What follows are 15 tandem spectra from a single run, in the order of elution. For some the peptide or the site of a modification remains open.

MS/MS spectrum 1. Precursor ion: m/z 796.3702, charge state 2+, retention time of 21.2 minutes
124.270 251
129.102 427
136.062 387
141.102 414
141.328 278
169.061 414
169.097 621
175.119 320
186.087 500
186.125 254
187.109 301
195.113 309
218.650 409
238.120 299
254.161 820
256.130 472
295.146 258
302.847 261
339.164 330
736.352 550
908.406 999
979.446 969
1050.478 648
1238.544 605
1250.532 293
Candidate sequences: {"GQPASTAAGDSTSNATR": "90%"}
Formula: C61H102N22O28 | Backbone bonds with an ion: 7 of 16 | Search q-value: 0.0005
Identified fragments: 175.119 (y1+), 736.352 (y7+), 908.406 (y9+), 979.446 (y10+), 1050.478 (y11+), 1238.544 (y13+), 186.087 (b2+), 169.061 (b2-NH3+), 141.102 (int. PA-CO), 169.097 (int. PA), 238.120 (int. PAS-H2O), 256.130 (int. PAS)

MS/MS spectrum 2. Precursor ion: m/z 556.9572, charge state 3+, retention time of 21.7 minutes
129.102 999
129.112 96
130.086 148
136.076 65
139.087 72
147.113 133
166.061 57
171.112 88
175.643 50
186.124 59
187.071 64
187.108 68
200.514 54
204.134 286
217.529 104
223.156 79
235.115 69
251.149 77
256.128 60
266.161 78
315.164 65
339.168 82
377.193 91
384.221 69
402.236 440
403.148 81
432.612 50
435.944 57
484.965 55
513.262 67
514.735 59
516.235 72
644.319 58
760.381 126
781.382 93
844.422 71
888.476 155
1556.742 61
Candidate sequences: {"KSGEELHKETQPTGK": "90%"}
Formula: C70H117N21O26 | Backbone bonds with an ion: 6 of 14 | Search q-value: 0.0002
Identified fragments: 147.113 (y1+), 204.134 (y2+), 402.236 (y4+), 760.381 (y7+), 888.476 (y8+), 644.319 (b6+), 781.382 (b7+), 129.102 (y1-H2O+), 130.086 (y1-NH3+), 186.124 (y2-H2O+), 187.108 (y2-NH3+), 384.221 (y4-H2O+), 513.262 (y5-NH3+), 256.128 (b3-NH3+), 403.148 (int. SGEE)

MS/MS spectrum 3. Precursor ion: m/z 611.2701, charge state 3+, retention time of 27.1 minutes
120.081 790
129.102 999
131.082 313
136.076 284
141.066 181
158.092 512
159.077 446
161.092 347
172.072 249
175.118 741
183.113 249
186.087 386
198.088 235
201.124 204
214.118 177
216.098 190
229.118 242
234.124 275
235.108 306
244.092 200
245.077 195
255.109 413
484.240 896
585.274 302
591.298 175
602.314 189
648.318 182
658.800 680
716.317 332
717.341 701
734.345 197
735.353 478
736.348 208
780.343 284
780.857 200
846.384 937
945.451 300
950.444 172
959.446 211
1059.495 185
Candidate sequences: {"TGNGADFSDSQSGGYGRR": "90%"}
Formula: C73H110N26O30 | Backbone bonds with an ion: 7 of 17 | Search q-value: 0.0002
Identified fragments: 175.118 (y1+), 484.240 (y9++), 585.274 (y11++), 658.800 (y12++), 716.317 (y13++), 780.343 (y15++), 159.077 (b2+), 158.092 (y1-NH3+), 591.298 (y5-NH3+), 648.318 (y6-NH3+), 735.353 (y7-NH3+), 950.444 (y9-NH3+), 141.066 (b2-H2O+), 255.109 (b3-H2O+), 131.082 (a2+), 172.072 (int. GN), 198.088 (int. SQ-H2O), 216.098 (int. SQ), 235.108 (int. FS), 244.092 (int. GAD), 120.081 (F immonium), 136.076 (Y immonium)

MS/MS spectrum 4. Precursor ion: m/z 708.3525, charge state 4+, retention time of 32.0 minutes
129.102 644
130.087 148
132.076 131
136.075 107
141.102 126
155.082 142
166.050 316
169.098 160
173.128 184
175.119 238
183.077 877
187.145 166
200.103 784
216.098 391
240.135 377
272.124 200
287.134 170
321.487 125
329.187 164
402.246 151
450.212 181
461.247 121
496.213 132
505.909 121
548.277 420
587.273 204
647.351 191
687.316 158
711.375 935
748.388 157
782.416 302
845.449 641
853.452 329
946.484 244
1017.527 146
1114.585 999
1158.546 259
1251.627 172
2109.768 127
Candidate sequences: {"AQSQSTTLNQAGPSHAHPATPTVSTGQR": "90%"}
Formula: C116H188N40O43 | Backbone bonds with an ion: 12 of 27 | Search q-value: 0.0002
Identified fragments: 175.119 (y1+), 461.247 (y4+), 548.277 (y5+), 647.351 (y6+), 748.388 (y7+), 845.449 (y8+), 946.484 (y9+), 1017.527 (y10+), 1114.585 (y11+), 1251.627 (y12+), 200.103 (b2+), 287.134 (b3+), 183.077 (b2-NH3+), 141.102 (int. PA-CO), 155.082 (int. GP), 169.098 (int. PA), 216.098 (int. QS)

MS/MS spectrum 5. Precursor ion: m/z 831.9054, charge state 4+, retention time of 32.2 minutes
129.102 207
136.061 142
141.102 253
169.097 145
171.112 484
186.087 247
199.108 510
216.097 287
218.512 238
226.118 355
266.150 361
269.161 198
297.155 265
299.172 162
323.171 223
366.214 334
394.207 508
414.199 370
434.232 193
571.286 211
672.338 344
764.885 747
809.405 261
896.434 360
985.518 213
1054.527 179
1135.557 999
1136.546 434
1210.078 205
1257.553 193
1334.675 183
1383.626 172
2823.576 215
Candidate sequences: {"TPSQVSNDRPGSSLGQGQPPAGAPAASHTHTASR": "90%"}
Formula: C136H218N48O50 | Backbone bonds with an ion: 10 of 33 | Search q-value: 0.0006
Identified fragments: 434.232 (y4+), 571.286 (y5+), 672.338 (y6+), 809.405 (y7+), 896.434 (y8+), 1135.557 (y11+), 1334.675 (y14+), 764.885 (y16++), 199.108 (b2+), 414.199 (b4+), 171.112 (a2+), 141.102 (int. PA-CO), 169.097 (int. PA), 186.087 (int. GQ), 216.097 (int. SQ), 226.118 (int. QP), 266.150 (int. PPA), 297.155 (int. PAGA), 299.172 (int. LGQ), 323.171 (int. QPP), 394.207 (int. QPPA)

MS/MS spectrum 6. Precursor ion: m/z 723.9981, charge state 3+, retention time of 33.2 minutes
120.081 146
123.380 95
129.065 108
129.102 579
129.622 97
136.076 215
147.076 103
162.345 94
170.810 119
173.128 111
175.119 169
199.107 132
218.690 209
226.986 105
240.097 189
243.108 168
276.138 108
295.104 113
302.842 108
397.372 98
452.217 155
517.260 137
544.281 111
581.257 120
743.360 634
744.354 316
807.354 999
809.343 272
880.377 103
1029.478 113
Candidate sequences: {"KM[Oxidation]FEEQANQQIPEETM[Oxidation]GK": "90%"}
Formula: C90H144N24O34S2 | Backbone bonds with an ion: 6 of 17 | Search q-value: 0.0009
Identified fragments: 452.217 (y4+), 581.257 (y5+), 807.354 (y7+), 276.138 (b2+), 809.343 (b6+), 880.377 (b7+), 129.102 (y1-H2O+), 517.260 (y5-CH4SO+), 120.081 (F immonium)

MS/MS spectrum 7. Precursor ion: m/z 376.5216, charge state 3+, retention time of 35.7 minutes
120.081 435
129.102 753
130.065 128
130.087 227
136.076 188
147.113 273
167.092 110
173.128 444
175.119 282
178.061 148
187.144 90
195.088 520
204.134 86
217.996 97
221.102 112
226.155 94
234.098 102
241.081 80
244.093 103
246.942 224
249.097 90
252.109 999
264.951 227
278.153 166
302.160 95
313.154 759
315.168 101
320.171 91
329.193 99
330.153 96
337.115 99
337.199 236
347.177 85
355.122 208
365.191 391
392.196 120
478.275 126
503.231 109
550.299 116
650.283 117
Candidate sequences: {"GHGLIEENMK": "99%"}
Formula: C47H78N14O16S | Backbone bonds with an ion: 7 of 9 | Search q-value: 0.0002
Identified fragments: 147.113 (y1+), 278.153 (y2+), 392.196 (y3+), 650.283 (y5+), 195.088 (b2+), 252.109 (b3+), 365.191 (b4+), 478.275 (b5+), 129.102 (y1-H2O+), 130.087 (y1-NH3+), 503.231 (y4-H2O+), 234.098 (b3-H2O+), 347.177 (b4-H2O+), 167.092 (a2+), 337.199 (a4+)

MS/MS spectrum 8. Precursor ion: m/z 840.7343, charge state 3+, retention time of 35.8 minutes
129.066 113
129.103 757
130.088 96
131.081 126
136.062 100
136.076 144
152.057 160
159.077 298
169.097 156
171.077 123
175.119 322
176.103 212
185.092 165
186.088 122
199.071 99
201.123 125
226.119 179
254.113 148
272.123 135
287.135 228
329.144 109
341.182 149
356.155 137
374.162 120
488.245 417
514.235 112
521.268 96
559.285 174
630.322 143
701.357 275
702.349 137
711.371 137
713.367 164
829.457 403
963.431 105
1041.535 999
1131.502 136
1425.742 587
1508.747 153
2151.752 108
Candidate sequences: {"TGQSEGSTTVM[Oxidation]PSSIPDKAAAPSER": "90%"}
Formula: C102H170N30O42S | Backbone bonds with an ion: 11 of 24 | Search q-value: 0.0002
Identified fragments: 175.119 (y1+), 488.245 (y4+), 559.285 (y5+), 630.322 (y6+), 701.357 (y7+), 829.457 (y8+), 1041.535 (y10+), 521.268 (y10++), 1425.742 (y14+), 713.367 (y14++), 159.077 (b2+), 287.135 (b3+), 374.162 (b4+), 356.155 (b4-H2O+), 131.081 (a2+), 169.097 (int. AP), 185.092 (int. PS), 186.088 (int. GQ), 201.123 (int. TV), 254.113 (int. PSS-H2O), 272.123 (int. PSS), 341.182 (int. PDK)

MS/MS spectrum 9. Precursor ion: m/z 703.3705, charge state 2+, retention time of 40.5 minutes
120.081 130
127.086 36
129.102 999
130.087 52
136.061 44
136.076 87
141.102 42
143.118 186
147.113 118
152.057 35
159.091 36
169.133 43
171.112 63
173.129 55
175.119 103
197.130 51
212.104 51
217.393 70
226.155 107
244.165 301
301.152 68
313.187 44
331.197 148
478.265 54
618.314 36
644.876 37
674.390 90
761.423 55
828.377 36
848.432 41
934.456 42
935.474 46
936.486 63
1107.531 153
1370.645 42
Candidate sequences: {"GIKGDSSSPVFSPK": "99%"}
Formula: C62H100N16O21 | Backbone bonds with an ion: 9 of 13 | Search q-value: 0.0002
Identified fragments: 147.113 (y1+), 244.165 (y2+), 331.197 (y3+), 478.265 (y4+), 674.390 (y6+), 761.423 (y7+), 935.474 (y9+), 1107.531 (y11+), 618.314 (y12++), 171.112 (b2+), 129.102 (y1-H2O+), 130.087 (y1-NH3+), 226.155 (y2-H2O+), 313.187 (y3-H2O+), 143.118 (a2+), 169.133 (int. PV-CO), 197.130 (int. PV), 301.152 (int. KGD), 120.081 (F immonium)

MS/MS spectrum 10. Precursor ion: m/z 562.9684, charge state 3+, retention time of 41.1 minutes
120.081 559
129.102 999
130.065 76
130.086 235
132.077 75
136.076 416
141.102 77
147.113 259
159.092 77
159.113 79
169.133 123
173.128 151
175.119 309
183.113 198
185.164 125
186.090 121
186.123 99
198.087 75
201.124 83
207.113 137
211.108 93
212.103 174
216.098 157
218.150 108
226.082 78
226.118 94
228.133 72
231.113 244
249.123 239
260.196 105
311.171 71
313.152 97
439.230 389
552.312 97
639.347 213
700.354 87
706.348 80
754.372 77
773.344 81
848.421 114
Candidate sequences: {"LNTSPNTIEDKDVLK": "60%"}
Identified fragments: 147.113 (y1+), 260.196 (y2+), 228.133 (b2+), 129.102 (y1-H2O+), 130.086 (y1-NH3+), 211.108 (b2-NH3+), 311.171 (b3-H2O+)

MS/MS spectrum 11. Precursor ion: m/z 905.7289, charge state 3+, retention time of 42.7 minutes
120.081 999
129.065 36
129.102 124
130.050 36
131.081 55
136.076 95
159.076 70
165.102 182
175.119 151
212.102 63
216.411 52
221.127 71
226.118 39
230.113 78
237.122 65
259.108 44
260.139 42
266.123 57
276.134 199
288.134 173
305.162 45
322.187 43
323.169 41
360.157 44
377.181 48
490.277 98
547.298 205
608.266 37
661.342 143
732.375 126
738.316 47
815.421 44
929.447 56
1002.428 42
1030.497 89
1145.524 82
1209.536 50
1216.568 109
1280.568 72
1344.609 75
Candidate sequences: {"GTFQTYTQNEHQADTNM[Oxidation]ANGPAFR": "90%"}
Formula: C114H167N35O41S | Backbone bonds with an ion: 9 of 23 | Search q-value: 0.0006
Identified fragments: 175.119 (y1+), 322.187 (y2+), 490.277 (y4+), 547.298 (y5+), 661.342 (y6+), 732.375 (y7+), 1209.536 (y11+), 1280.568 (y12+), 159.076 (b2+), 305.162 (y2-NH3+), 1216.568 (y12-CH4SO+), 288.134 (b3-H2O+), 131.081 (a2+), 212.102 (int. QT-H2O), 226.118 (int. GPA), 230.113 (int. QT), 266.123 (int. HQ), 276.134 (int. FQ), 377.181 (int. TFQ), 120.081 (F immonium), 136.076 (Y immonium)

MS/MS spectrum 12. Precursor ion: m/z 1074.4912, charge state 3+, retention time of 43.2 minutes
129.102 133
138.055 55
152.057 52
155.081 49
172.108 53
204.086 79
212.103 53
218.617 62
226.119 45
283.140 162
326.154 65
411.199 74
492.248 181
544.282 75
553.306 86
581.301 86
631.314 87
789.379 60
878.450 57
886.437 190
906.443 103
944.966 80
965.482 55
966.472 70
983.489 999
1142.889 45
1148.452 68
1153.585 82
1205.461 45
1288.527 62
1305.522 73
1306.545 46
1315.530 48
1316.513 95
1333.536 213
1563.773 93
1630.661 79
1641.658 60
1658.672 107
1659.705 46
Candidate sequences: {"QEQDSMSRADGQPPMPGQQGLPPGTSPQGSR": "90%"}
Formula: C130H209N43O49S2 | Backbone bonds with an ion: 10 of 30 | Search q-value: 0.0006
Identified fragments: 544.282 (y5+), 631.314 (y6+), 789.379 (y8+), 886.437 (y9+), 983.489 (y10+), 492.248 (y10++), 1153.585 (y12+), 1563.773 (y16+), 944.966 (y19++), 1148.452 (b10+), 1205.461 (b11+), 1333.536 (b12+), 1658.672 (b15+), 965.482 (y10-H2O+), 966.472 (y10-NH3+), 1315.530 (b12-H2O+), 1316.513 (b12-NH3+), 1641.658 (b15-NH3+), 155.081 (int. PG), 226.119 (int. QP), 283.140 (int. GQP), 326.154 (int. PPM), 411.199 (int. PGQQ), 581.301 (int. PGQQGL)

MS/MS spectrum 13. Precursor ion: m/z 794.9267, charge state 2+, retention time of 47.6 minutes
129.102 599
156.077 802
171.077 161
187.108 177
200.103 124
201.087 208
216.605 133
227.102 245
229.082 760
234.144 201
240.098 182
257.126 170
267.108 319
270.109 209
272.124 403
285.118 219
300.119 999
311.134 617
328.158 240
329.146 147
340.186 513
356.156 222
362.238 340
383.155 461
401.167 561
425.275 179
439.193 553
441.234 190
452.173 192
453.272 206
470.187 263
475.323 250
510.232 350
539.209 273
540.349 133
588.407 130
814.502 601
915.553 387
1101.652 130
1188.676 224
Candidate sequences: {"[Acetyl]-ADATSSVTPELLKSK": "99%"}
Formula: C68H117N17O26 | Backbone bonds with an ion: 10 of 14 | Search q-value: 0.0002
Identified fragments: 234.144 (y2+), 362.238 (y3+), 475.323 (y4+), 588.407 (y5+), 814.502 (y7+), 915.553 (y8+), 1101.652 (y10+), 1188.676 (y11+), 229.082 (b2+), 300.119 (b3+), 401.167 (b4+), 129.102 (y1-H2O+), 383.155 (b4-H2O+), 470.187 (b5-H2O+), 201.087 (a2+), 272.124 (a3+), 187.108 (int. SV), 227.102 (int. PE), 340.186 (int. PEL), 441.234 (int. TPEL), 453.272 (int. PELL)

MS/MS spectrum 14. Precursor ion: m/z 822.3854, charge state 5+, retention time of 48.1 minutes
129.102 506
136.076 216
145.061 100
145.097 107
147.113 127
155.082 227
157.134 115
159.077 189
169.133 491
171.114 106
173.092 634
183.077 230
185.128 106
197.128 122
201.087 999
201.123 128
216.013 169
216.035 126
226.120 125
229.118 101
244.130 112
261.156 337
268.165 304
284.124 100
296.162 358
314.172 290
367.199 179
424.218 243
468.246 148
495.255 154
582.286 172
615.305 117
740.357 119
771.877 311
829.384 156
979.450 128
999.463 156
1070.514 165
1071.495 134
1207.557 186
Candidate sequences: {"EAIATGSPVTEAETHVENSEVEAVDPTHHAASTSASAYNK": "90%"}
Formula: C172H267N49O68 | Backbone bonds with an ion: 13 of 39 | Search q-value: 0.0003
Identified fragments: 147.113 (y1+), 261.156 (y2+), 424.218 (y3+), 495.255 (y4+), 582.286 (y5+), 740.357 (y7+), 999.463 (y10+), 1070.514 (y11+), 1207.557 (y12+), 771.877 (y15++), 829.384 (y16++), 201.087 (b2+), 314.172 (b3+), 129.102 (y1-H2O+), 244.130 (y2-NH3+), 183.077 (b2-H2O+), 296.162 (b3-H2O+), 367.199 (b4-H2O+), 468.246 (b5-H2O+), 173.092 (a2+), 145.061 (int. GS), 157.134 (int. AI-CO), 159.077 (int. TG), 169.133 (int. PV-CO), 171.114 (int. AV), 185.128 (int. AI), 197.128 (int. PV), 201.123 (int. VT), 229.118 (int. VE), 136.076 (Y immonium)

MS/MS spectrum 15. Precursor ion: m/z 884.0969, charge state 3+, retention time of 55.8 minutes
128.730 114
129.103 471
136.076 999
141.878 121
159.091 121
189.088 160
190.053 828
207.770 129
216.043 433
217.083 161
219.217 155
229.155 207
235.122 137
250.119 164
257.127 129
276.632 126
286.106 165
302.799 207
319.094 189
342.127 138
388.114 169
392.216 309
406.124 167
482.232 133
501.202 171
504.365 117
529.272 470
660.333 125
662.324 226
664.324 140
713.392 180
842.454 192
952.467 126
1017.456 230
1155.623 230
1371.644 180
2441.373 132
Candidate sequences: {"[Acetyl]-M[Oxidation]ESIKQGANYVSESVQQALHGTSK": "90%"}
Formula: C111H180N32O41S | Backbone bonds with an ion: 8 of 23 | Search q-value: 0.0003
Identified fragments: 392.216 (y4+), 529.272 (y5+), 713.392 (y7+), 1155.623 (y11+), 190.053 (b1+), 319.094 (b2+), 406.124 (b3+), 1017.456 (b9+), 129.103 (y1-H2O+), 159.091 (y3-H2O++), 952.467 (y9-NH3+), 342.127 (b3-CH4SO+), 388.114 (b3-H2O+), 501.202 (b4-H2O+), 189.088 (int. TS), 217.083 (int. ES), 136.076 (Y immonium)

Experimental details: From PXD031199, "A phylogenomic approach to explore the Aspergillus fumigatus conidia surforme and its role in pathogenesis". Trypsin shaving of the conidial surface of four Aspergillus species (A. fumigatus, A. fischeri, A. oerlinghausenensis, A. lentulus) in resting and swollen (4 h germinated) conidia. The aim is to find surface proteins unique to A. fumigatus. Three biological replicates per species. Sample conditions: material: conidial surface peptides (trypsin shaving); medium: potato dextrose agar. Digestion: trypsin. Instrument: Q Exactive HF.